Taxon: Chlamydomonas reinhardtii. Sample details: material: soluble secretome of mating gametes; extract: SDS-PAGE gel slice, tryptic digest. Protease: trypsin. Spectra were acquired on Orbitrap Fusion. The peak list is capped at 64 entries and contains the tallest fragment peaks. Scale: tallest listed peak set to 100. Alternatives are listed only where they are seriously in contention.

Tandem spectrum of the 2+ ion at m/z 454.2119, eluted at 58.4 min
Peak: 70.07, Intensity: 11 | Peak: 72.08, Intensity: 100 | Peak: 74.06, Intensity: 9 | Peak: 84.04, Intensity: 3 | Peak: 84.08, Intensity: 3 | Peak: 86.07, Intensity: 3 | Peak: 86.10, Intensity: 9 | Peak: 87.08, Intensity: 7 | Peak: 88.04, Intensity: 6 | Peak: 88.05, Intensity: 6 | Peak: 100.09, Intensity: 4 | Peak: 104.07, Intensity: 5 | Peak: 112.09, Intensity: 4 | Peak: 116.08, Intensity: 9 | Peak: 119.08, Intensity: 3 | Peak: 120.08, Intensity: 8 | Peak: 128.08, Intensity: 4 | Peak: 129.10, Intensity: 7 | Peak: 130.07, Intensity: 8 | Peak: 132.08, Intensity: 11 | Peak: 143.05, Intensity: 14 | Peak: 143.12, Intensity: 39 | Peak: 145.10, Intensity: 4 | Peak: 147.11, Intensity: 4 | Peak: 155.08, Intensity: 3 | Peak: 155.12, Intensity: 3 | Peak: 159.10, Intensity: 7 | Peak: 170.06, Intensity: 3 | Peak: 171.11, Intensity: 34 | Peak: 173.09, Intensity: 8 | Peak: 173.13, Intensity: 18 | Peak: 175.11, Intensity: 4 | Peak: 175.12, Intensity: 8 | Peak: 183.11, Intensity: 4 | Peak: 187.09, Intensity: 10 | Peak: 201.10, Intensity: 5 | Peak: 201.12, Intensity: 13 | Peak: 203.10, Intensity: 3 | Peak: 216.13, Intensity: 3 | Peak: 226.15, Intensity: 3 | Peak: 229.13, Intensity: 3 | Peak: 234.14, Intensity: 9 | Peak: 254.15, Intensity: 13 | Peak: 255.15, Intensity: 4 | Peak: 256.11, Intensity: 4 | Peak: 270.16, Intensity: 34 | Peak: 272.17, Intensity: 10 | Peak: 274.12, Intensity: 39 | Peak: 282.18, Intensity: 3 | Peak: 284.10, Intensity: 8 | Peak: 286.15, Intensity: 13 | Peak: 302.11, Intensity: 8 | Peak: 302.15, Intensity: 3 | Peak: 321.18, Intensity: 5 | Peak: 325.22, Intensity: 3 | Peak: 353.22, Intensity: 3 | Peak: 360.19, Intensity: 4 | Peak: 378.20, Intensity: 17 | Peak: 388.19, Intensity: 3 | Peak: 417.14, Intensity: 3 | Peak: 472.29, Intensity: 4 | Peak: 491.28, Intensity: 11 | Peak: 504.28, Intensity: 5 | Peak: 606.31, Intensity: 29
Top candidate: DWDIGSSK (secure)
Modifications: none | Elemental formula: C39H58N10O15 | Monoisotopic mass: 906.4083 Da | Precursor error: +1.0 ppm | Bonds covered: 6 of 7 | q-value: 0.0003 | Measured neutral mass: 906.409 Da | Order taken from the database: D1-W2
What each peak is: 147.11 -> y1 | 234.14 -> y2 | 321.18 -> y3 | 378.20 -> y4 | 491.28 -> y5 | 606.31 -> y6 | 302.11 -> b2 | 417.14 -> b3 | 129.10 -> y1-H2O | 216.13 -> y2-H2O | 360.19 -> y4-H2O | 388.19 -> y7-NH3^2 | 284.10 -> b2-H2O | 88.04 -> a1 | 274.12 -> a2 | 84.08 -> immonium K-NH3 | 86.10 -> immonium L/I